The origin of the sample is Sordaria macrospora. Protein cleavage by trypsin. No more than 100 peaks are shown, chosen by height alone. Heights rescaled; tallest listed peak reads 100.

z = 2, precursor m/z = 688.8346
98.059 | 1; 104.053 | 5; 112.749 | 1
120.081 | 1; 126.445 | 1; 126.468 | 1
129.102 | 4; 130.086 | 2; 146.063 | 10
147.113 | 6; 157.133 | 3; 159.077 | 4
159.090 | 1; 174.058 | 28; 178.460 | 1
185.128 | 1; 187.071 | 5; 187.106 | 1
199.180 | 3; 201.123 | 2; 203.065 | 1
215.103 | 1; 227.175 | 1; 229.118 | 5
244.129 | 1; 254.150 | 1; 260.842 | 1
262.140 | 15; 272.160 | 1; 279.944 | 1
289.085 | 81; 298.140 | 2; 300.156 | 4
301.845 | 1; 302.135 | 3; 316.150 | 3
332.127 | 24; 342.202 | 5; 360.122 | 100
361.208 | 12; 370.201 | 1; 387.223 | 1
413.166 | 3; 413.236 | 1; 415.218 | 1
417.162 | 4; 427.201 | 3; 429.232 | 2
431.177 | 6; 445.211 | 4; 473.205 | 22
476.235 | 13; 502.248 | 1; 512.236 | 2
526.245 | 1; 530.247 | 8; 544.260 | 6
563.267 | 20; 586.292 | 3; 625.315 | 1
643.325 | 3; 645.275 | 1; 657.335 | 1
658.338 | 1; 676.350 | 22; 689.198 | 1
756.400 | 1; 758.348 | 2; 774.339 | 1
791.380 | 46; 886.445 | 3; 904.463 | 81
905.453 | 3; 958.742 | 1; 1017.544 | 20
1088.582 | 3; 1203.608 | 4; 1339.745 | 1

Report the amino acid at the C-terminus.
Lysine [K].

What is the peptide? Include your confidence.
[Acetyl]-MDAIIDLSDVDK
Match probability: 99%

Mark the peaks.
y1 = 147.11, y2 = 262.14, y3 = 361.21, y4 = 476.24, y5 = 563.27, y6 = 676.35, y7 = 791.38, y8 = 904.46, y9 = 1017.54, y10 = 1088.58, y11 = 1203.61, b1 = 174.06, b2 = 289.09, b3 = 360.12, b4 = 473.21, b5 = 586.29, y1-H2O = 129.10, y1-NH3 = 130.09, y2-H2O = 244.13, y8-H2O = 886.45, a1 = 146.06, a3 = 332.13, a4 = 445.21, int. AI-CO = 157.13, int. DA-CO = 159.08, int. AI = 185.13, int. DA = 187.07, int. DV-CO = 187.11, int. II-CO = 199.18, int. LS = 201.12, int. SD = 203.07, int. DV = 215.10, int. II = 227.18, int. ID = 229.12, int. DLS-H2O = 298.14, int. DAI = 300.16, int. SDV = 302.14, int. DLS = 316.15, int. IID = 342.20, int. DAII = 413.24, int. LSDV = 415.22, int. SDVD = 417.16, int. IDLS = 429.23, int. DLSD = 431.18, M immonium = 104.05

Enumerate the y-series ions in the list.
y1, y2, y3, y4, y5, y6, y7, y8, y9, y10 and y11.